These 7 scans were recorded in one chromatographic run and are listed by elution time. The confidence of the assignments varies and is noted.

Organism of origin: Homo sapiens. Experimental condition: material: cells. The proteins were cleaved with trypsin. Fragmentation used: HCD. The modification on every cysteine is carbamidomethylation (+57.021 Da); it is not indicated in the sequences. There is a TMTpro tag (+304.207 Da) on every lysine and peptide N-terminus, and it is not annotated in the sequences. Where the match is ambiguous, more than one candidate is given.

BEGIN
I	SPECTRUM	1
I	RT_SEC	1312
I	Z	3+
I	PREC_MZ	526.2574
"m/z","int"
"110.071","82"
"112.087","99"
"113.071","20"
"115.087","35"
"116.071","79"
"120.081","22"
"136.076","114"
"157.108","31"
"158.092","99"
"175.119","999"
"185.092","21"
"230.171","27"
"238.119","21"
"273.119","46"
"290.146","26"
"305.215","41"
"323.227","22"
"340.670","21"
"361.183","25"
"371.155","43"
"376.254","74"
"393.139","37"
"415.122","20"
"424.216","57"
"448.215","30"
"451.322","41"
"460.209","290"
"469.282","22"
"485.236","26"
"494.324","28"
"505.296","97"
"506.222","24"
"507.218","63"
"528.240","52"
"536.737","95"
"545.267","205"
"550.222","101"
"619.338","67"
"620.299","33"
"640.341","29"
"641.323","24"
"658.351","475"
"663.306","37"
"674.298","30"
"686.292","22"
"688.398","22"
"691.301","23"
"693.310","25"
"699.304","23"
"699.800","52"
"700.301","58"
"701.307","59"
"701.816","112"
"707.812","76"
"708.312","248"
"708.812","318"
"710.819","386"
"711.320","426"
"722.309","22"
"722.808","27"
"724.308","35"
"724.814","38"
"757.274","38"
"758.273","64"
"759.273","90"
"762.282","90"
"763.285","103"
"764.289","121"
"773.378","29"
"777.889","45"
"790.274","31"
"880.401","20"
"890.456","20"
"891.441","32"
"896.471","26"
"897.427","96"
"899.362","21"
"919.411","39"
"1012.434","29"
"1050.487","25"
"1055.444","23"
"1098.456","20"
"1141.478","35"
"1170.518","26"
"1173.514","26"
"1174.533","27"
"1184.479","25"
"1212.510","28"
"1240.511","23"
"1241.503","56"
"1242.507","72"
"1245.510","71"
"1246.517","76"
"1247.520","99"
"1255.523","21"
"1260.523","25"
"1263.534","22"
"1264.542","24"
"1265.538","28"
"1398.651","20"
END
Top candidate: unidentified
Measured neutral mass: 1575.750 Da

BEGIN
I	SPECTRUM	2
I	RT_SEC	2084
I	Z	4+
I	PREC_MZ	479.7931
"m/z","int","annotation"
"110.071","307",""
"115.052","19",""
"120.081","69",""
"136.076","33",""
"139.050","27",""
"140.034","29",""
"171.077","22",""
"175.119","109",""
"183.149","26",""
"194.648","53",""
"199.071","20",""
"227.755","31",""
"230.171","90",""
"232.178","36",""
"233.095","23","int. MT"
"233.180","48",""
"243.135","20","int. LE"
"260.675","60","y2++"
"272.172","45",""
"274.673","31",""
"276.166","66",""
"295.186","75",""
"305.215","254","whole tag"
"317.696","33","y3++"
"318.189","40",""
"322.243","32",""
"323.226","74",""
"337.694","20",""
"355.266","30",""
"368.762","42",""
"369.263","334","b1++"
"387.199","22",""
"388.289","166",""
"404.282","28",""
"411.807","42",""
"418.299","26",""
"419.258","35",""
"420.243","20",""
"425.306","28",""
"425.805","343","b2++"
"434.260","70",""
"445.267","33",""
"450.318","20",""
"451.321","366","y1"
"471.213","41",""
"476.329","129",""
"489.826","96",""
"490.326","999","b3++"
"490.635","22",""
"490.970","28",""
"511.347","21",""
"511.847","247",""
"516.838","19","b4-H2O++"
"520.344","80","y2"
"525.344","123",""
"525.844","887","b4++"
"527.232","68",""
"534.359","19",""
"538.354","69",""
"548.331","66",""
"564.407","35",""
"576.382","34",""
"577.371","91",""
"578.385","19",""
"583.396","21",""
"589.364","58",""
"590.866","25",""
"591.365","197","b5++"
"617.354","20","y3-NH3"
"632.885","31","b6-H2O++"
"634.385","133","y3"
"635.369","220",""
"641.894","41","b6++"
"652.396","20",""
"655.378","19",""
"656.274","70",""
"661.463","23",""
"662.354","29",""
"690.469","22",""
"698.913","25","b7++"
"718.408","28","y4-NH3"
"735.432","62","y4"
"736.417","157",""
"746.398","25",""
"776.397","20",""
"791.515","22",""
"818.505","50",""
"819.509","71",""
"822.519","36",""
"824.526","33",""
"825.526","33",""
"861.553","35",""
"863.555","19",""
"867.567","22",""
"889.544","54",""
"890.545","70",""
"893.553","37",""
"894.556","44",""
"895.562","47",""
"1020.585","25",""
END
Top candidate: KLEAMTNS[Dehydrated]K, tentative / KLEAMT[Dehydrated]NSK, tentative
Too few site-determining ions to place the modification firmly.
Protein's organism: Homo sapiens; Measured neutral mass: 1915.143 Da

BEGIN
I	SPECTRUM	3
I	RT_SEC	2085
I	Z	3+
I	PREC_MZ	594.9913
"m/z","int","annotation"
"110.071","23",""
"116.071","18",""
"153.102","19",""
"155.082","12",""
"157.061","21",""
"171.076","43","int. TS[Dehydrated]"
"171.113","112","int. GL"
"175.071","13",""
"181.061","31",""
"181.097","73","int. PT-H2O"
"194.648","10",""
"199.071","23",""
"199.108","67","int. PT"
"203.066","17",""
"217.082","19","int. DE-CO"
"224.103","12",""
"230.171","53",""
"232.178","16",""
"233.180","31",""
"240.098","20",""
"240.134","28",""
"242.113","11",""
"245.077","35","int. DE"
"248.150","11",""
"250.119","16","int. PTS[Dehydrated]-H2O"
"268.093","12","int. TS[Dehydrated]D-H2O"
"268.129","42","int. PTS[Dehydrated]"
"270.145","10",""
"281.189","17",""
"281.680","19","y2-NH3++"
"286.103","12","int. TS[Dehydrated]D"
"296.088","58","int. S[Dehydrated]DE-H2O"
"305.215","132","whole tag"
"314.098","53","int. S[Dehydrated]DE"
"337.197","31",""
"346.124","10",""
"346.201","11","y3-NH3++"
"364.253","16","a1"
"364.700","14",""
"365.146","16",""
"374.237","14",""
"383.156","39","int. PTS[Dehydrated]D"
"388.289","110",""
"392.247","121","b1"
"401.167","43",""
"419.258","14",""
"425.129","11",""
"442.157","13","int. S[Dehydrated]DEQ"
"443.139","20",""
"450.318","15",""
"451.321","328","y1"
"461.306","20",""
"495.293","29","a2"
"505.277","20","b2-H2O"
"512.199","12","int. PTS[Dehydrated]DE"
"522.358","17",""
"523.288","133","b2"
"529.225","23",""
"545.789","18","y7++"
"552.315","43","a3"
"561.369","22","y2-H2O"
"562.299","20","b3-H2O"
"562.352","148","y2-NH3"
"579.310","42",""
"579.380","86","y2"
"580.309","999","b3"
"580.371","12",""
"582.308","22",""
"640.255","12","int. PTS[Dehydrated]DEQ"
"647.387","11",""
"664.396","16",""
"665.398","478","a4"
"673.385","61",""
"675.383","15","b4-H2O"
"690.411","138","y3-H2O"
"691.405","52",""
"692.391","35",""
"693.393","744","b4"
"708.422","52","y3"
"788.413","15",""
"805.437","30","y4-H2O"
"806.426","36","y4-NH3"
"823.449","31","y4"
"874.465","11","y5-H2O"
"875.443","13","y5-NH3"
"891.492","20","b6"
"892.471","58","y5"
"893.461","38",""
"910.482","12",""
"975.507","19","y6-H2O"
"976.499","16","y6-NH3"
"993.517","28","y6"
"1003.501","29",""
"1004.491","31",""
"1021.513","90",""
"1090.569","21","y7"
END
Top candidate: SMGLPTS[Dehydrated]DEQK, leaning / SMGLPTSD[Dehydrated]EQK, doubtful / SMGLPT[Dehydrated]SDEQK, doubtful / SMGLPTSDE[Dehydrated]QK, doubtful
Too few site-determining ions to place the modification firmly.
Protein's organism: Homo sapiens; Measured neutral mass: 1781.952 Da

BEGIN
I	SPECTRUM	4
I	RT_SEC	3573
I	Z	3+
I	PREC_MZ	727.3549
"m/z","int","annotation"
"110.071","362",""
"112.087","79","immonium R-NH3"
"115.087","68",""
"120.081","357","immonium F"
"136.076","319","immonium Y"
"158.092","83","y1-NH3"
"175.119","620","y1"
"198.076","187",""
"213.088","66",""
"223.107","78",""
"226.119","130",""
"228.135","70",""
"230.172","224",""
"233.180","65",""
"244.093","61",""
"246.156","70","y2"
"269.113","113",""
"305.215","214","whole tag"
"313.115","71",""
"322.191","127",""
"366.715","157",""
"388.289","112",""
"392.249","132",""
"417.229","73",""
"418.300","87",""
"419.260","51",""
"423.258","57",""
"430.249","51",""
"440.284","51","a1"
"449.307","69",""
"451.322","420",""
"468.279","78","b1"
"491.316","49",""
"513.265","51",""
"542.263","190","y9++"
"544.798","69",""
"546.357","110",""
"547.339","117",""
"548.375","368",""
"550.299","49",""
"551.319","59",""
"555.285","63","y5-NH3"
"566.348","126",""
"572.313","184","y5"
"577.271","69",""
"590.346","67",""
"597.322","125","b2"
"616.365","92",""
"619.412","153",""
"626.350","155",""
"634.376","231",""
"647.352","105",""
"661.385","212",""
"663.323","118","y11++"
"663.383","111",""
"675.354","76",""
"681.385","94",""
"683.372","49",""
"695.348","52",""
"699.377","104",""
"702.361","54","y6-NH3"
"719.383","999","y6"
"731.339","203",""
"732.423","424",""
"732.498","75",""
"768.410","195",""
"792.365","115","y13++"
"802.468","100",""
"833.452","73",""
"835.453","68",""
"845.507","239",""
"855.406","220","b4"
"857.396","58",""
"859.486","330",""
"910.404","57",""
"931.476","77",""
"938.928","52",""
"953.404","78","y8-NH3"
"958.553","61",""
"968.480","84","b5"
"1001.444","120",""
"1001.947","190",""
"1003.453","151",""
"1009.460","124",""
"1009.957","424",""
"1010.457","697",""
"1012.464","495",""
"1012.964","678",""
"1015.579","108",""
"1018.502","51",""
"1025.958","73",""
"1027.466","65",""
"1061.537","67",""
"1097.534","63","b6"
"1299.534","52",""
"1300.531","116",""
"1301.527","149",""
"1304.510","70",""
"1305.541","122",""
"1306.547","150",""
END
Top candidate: YEEELEINDFPQTAR and a sodium ion in place of a proton (+21.982 Da), position not fixed by the fragments, fairly confident
Protein's organism: Homo sapiens; Measured neutral mass: 2179.043 Da

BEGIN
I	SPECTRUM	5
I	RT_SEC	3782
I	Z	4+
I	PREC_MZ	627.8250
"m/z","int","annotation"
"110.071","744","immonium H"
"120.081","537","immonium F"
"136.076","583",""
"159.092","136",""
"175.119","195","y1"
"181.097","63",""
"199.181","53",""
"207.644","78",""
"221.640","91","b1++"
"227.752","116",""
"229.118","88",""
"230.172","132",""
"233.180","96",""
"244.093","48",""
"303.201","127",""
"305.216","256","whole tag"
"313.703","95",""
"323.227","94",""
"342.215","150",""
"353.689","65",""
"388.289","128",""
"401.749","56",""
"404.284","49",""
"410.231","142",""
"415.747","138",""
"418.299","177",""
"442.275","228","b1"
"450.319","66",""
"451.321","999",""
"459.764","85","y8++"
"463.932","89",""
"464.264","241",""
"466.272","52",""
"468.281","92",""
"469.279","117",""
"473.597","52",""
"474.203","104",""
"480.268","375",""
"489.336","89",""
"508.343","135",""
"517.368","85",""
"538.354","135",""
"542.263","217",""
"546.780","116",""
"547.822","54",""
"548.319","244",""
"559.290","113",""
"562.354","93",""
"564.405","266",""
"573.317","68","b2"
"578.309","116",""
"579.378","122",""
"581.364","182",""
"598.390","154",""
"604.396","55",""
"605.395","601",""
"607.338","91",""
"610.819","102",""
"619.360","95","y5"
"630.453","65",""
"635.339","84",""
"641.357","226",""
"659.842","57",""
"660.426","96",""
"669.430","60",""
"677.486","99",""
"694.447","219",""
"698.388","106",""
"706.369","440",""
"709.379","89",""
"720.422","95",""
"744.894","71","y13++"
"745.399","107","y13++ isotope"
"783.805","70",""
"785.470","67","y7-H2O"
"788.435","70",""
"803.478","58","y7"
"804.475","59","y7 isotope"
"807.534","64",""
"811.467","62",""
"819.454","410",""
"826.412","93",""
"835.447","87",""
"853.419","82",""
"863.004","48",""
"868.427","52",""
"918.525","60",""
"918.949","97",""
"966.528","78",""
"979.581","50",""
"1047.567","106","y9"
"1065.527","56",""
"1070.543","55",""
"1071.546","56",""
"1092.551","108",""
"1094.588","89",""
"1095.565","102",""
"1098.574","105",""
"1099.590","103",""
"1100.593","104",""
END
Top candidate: HMVTMDGVREEDLAPFSLR isolated at M+1, tentative
Measured neutral mass: 2507.271 Da (M+1 peak)

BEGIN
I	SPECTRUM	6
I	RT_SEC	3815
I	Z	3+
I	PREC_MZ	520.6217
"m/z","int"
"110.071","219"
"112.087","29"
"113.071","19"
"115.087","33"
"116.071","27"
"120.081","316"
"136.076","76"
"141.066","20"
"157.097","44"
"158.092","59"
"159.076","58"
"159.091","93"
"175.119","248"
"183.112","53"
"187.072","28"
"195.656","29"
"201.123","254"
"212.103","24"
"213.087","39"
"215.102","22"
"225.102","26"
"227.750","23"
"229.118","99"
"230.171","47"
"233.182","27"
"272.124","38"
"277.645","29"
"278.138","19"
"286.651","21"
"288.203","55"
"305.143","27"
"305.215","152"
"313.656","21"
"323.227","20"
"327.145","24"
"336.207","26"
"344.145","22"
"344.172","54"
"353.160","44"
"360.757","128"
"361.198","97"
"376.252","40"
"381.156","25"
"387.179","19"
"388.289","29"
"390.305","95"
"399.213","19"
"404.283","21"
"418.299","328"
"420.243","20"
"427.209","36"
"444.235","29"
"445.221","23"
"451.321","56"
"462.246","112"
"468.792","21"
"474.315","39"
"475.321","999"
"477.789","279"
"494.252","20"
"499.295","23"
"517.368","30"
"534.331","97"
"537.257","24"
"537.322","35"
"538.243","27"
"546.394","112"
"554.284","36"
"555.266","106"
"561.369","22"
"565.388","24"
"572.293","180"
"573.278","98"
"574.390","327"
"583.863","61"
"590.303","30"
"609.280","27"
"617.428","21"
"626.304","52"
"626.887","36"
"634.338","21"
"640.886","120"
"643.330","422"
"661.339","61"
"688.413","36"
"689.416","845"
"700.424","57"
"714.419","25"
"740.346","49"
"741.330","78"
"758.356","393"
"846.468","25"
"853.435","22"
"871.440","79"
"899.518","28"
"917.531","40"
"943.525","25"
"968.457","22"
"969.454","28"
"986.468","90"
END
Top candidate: no confident match
Measured neutral mass: 1558.843 Da

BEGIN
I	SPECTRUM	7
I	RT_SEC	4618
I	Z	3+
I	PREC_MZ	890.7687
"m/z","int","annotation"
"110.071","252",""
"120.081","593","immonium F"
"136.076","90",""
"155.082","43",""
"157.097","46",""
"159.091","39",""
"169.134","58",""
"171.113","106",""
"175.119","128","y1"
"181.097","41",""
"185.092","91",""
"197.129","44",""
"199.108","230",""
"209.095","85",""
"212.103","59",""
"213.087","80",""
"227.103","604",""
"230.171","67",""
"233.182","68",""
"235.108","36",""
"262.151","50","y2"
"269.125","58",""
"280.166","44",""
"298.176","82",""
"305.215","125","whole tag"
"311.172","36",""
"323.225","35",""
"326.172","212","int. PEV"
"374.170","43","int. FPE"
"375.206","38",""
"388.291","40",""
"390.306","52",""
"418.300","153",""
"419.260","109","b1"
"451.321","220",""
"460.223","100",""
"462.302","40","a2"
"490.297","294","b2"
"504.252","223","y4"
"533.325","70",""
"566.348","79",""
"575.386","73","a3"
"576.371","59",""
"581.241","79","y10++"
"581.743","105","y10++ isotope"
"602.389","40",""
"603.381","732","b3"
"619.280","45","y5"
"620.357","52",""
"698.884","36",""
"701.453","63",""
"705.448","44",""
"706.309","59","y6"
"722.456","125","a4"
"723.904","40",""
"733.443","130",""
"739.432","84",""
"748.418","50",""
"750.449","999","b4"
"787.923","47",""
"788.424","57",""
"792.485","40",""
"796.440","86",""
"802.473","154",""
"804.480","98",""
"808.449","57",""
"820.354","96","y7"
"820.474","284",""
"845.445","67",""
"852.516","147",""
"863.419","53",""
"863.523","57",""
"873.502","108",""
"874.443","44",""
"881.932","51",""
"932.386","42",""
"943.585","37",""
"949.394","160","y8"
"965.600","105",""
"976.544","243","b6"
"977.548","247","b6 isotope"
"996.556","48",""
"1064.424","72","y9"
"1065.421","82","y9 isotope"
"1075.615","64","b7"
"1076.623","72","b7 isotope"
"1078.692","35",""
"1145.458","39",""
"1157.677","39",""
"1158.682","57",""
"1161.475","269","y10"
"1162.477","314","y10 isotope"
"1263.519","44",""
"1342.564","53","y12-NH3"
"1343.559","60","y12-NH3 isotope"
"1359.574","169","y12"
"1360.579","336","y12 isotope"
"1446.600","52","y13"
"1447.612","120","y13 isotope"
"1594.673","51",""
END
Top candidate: NALFPEVFSPTPDENSDQNSR isolated at M+2, confident
Protein's organism: Homo sapiens; Measured neutral mass: 2669.284 Da (M+2 peak)